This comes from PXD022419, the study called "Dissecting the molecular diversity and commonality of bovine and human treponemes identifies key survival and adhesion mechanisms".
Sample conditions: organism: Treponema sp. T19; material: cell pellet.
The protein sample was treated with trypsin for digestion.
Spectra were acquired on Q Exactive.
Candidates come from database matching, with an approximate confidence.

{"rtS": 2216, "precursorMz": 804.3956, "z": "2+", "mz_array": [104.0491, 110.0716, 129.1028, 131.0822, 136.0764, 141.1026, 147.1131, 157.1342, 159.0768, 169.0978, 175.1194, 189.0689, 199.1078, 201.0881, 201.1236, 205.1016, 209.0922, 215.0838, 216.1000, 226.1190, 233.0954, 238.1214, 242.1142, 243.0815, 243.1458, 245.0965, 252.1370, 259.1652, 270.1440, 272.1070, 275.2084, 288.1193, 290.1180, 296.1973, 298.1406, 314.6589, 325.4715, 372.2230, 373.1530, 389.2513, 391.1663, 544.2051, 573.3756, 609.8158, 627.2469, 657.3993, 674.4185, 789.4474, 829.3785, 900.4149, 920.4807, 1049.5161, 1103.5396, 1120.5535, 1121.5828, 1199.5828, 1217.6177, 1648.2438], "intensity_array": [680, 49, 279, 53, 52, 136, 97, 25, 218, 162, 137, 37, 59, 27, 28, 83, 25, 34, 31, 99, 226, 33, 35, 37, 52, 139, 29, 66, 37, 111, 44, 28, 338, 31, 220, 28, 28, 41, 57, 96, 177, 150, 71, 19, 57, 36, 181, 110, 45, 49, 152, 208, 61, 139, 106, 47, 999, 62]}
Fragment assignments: 147.1131 [y1], 275.2084 [y2], 389.2513 [y3], 573.3756 [y5], 674.4185 [y6], 789.4474 [y7], 920.4807 [y8], 1049.5161 [y9], 1120.5535 [y10], 1217.6177 [y11], 159.0768 [b2], 290.1180 [b3], 391.1663 [b4], 129.1028 [y1-H2O], 372.2230 [y3-NH3], 657.3993 [y6-NH3], 1103.5396 [y10-NH3], 272.1070 [b3-H2O], 373.1530 [b4-H2O], 131.0822 [a2], 141.1026 [internal PA-CO], 169.0978 [internal PA], 189.0689 [internal GM], 199.1078 [internal TP], 201.0881 [internal AE], 205.1016 [internal MT-CO], 215.0838 [internal MT-H2O], 233.0954 [internal MT], 243.1458 [internal NK], 252.1370 [internal TPA-H2O], 270.1440 [internal TPA], 288.1193 [internal DTA], 298.1406 [internal PAE], 544.2051 [internal PAEMD]
Assignment: TGMTPAEMDTALNKK 99%
PTMs: none; Elemental formula: C66H114N18O24S2; Theoretical neutral mass: 1606.7695 Da; Precursor mass error: +4.5 ppm; Bond coverage: 12 of 14; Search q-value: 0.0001